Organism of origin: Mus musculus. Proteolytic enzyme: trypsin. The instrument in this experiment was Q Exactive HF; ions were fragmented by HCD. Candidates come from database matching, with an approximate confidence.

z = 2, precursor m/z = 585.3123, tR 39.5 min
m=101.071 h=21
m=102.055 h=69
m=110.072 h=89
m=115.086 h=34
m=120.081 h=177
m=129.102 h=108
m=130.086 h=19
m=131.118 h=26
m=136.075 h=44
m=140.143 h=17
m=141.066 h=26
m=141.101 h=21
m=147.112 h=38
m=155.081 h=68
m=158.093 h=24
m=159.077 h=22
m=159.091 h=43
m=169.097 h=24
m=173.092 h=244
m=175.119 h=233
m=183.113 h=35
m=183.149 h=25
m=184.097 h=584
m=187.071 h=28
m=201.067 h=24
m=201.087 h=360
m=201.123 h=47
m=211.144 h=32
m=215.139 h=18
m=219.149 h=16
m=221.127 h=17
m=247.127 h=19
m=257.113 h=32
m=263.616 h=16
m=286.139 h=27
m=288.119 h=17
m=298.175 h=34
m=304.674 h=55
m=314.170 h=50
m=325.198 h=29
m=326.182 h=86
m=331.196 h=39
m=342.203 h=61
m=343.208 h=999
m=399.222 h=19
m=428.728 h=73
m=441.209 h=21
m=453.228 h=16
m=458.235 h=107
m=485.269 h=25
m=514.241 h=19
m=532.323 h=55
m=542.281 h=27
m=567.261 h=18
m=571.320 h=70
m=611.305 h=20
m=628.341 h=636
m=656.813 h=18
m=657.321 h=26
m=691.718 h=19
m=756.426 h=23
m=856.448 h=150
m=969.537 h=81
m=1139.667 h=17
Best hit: AELK[+100.0160]GLDPAR
Certainty: 0.90
Molecular formula: C50H84N14O18 | Calculated monoisotopic mass: 1168.6088 Da | Bonds covered: 7 of 9 | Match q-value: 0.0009 | Source protein: Malate dehydrogenase, mitochondrial (Mdh2, P08249) | Position in protein: 182-191 | Species: Mus musculus | Termini: one end was not made by the enzyme | Residues whose order the peaks leave open: A1-E2, P8-A9
Peak assignments:
102.055  immonium E
141.101  int. PA-CO
158.093  y(1)-NH3
169.097  int. PA
173.092  a(2)
175.119  y(1)
201.087  b(2)
286.139  int. K[+100.0160]G
314.170  b(3)
325.198  y(3)-H2O
326.182  y(3)-NH3
342.203  int. LK[+100.0160]
343.208  y(3)
399.222  int. LK[+100.0160]G
428.728  y(7)++
441.209  y(4)-NH3
458.235  y(4)
485.269  y(8)++
542.281  b(4)
571.320  y(5)
628.341  y(6)
856.448  y(7)
969.537  y(8)